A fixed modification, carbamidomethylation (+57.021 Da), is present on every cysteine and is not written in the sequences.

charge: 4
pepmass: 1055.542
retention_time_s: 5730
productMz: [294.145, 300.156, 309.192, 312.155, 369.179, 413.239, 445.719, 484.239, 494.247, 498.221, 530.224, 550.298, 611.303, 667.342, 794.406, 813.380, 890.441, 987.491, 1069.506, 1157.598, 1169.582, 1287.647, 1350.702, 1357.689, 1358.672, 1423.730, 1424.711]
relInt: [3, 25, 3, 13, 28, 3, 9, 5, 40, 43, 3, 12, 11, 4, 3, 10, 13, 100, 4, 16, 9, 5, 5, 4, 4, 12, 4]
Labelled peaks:
y4 550.298
y7 890.441
y7++ 445.719
y8 987.491
y8++ 494.247
y10 1157.598
y12 1357.689
b3 312.155
b4 369.179
b5 498.221
b6 611.303
b3-H2O 294.145
int(LGE) 300.156
int(LGEL) 413.239
int(PGTVE) 484.239
Hits:
#1 [Gln->pyro-Glu]-QSLGELPGTVESLQEQVLSLLSQDQAQAEGLPPQDFLDR	weak, 60%
Observed mass: 4218.139 Da

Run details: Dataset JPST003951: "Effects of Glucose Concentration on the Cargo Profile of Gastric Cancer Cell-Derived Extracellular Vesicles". Species sampled: Mus musculus. The sample: strain: GAN-KP gastric cancer cells; material: extracellular vesicles from conditioned medium. The protease used was trypsin. Tandem mass spectra were obtained on Q Exactive.